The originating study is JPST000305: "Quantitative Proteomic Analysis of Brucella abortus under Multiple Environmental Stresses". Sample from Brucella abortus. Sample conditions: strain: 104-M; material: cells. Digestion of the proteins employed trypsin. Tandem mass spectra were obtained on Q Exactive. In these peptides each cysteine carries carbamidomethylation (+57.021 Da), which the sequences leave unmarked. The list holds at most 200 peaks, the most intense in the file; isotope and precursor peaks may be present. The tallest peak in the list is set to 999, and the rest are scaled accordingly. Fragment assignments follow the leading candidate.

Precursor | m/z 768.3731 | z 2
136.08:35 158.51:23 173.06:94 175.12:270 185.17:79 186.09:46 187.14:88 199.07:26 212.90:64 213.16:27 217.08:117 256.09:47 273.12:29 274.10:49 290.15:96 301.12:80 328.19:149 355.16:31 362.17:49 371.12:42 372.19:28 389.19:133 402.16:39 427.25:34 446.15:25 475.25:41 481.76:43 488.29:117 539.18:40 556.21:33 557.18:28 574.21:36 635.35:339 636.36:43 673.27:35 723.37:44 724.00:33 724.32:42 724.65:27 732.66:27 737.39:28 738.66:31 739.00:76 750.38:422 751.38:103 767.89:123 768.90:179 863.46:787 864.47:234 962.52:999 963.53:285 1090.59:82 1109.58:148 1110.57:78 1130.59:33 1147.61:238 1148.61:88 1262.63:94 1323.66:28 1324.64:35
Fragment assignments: 175.12 y1 | 290.15 y2 | 488.29 y4 | 635.35 y5 | 750.38 y6 | 863.46 y7 | 962.52 y8 | 1090.59 y9 | 1147.61 y10 | 1262.63 y11 | 173.06 b2 | 274.10 b3 | 446.15 b5 | 574.21 b6 | 273.12 y2-NH3 | 372.19 y3-NH3 | 1130.59 y10-NH3 | 256.09 b3-H2O | 371.12 b4-H2O | 556.21 b6-H2O | 557.18 b6-NH3 | 185.17 int(VI-CO) | 186.09 int(GQ) | 199.07 int(DT-H2O) | 213.16 int(VI) | 217.08 int(DT) | 301.12 int(DGQ) | 328.19 int(VID) | 362.17 int(DFV) | 402.16 int(TDGQ) | 475.25 int(VIDF) | 636.36 y5 M+1 | 864.47 y7 M+1 | 963.53 y8 M+1 | 1148.61 y10 M+1
Best hit: GDTDGQVIDFVVDR - 0.99
Chemical formula: C65H102N18O25 | Precursor mass error: +3.4 ppm | Bonds covered: 11 of 13 | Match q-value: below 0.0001 | Source protein: Cytochrome c-type biogenesis protein (ccmh, Q57ED0) | Order taken from the database: G1-D2